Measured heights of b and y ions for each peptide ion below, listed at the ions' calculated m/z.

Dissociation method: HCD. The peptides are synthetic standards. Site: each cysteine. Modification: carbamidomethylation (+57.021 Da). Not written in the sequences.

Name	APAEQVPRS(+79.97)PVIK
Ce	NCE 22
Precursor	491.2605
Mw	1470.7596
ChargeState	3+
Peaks
147.113(7%) = y1
169.097(14%) = b2
240.134(2%) = b3
260.197(5%) = y2
438.739(2%) = y7++
456.318(10%) = y4
508.732(7%) = b9++
552.302(5%) = y9++
606.792(5%) = b11++
616.824(10%) = y10++
652.342(100%) = y11++
663.334(2%) = b12++
700.869(33%) = y12++
876.470(2%) = y7

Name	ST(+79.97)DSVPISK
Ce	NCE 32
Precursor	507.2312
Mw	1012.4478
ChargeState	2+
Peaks
147.113(13%) = y1
234.145(42%) = y2
269.053(4%) = b2
347.229(4%) = y3
444.282(100%) = y4
471.112(1%) = b4
543.350(11%) = y5
630.382(28%) = y6
745.409(22%) = y7

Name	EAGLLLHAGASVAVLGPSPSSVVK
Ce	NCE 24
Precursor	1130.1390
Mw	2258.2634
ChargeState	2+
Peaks
734.420(33%) = b7
805.457(67%) = b8
831.962(33%) = y18++
857.473(100%) = y9
970.557(67%) = y10
1289.721(33%) = b14
1402.805(67%) = b15
1454.821(67%) = y16
1525.858(33%) = y17
1662.917(33%) = y18

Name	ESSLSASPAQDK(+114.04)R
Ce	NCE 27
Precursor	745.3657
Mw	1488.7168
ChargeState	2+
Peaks
175.119(3%) = y1
217.082(2%) = b2
304.114(12%) = b3
414.720(5%) = y6++
417.198(4%) = b4
417.257(16%) = y2
458.236(5%) = y7++
493.754(1%) = y8++
504.230(4%) = b5
532.284(6%) = y3
537.270(7%) = y9++
575.267(5%) = b6
593.812(6%) = y10++
637.328(8%) = y11++
660.342(5%) = y4
662.299(5%) = b7
680.844(2%) = y12++
731.379(4%) = y5
828.432(100%) = y6
915.464(65%) = y7
986.501(39%) = y8
1073.533(54%) = y9
1186.617(4%) = y10
1273.650(2%) = y11
1315.612(1%) = b12

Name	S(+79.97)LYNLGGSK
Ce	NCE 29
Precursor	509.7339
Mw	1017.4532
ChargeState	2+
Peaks
147.113(6%) = y1
234.145(4%) = y2
281.090(3%) = b2
291.166(6%) = y3
348.188(28%) = y4
369.693(11%) = y7++
426.235(1%) = y8++
444.153(3%) = b3
461.272(50%) = y5
575.315(81%) = y6
738.378(100%) = y7
851.462(13%) = y8